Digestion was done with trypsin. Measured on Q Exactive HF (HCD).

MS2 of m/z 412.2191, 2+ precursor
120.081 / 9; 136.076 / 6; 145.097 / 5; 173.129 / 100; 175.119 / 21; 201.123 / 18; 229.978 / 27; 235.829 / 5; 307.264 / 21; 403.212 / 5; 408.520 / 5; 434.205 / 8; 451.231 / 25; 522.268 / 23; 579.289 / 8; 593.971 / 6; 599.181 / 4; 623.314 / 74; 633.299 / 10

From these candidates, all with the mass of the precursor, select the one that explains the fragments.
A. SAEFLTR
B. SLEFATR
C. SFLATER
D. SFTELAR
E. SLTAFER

E
Number of matched b and y ions: 1 for A, 3 for B, 1 for C, 1 for D and 5 for E.

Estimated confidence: 0.95
Explained peaks: 120.081 [F immonium], 173.129 [a2], 175.119 [y1], 201.123 [b2], 403.212 [parent-H2O^2], 434.205 [y3-NH3], 451.231 [y3], 522.268 [y4], 623.314 [y5]